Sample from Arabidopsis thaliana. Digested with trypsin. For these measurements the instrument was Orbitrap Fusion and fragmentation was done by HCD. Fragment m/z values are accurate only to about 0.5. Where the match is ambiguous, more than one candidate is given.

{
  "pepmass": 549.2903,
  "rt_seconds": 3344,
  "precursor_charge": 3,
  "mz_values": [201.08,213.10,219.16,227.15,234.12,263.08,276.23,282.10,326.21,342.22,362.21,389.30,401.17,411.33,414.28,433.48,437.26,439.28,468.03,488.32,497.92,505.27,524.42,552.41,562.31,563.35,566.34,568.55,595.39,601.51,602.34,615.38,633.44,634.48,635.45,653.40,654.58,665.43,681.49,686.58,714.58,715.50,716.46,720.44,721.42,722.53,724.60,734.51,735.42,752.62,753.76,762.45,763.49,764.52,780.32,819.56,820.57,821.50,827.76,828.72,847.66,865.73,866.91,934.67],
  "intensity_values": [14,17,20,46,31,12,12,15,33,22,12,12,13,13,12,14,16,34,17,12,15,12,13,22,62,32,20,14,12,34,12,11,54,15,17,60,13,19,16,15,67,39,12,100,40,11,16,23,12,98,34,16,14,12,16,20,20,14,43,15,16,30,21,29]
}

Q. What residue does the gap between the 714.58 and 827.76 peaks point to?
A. Gap of 113.18 observed, consistent with residue mass 113.08 for leucine or isoleucine (L/I).

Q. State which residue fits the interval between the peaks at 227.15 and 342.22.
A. The gap amounts to 115.07; the matching residue is aspartate (D) at residue mass 115.03.

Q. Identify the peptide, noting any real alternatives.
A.
* FKPDIILVSAGYDAH, 99%

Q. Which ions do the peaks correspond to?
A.
  227.15 y2 +AH
  342.22 y3 +D
  505.27 y4 +Y
  562.31 y5 +G
  633.44 y6 +A
  720.44 y7 +S
  819.56 y8 +V
  276.23 b2 +FK
  488.32 b4 +PD
  601.51 b5 +I
  714.58 b6 +I
  827.76 b7 +L
  615.38 y6-H2O
  602.34 b5+i
  634.48 y6+i
  715.50 b6+i
  721.42 y7+i
  828.72 b7+i

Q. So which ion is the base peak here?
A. The peak at m/z 720.44 is assigned to y7, which represents the last 7 residues (SAGYDAH), charge 1+.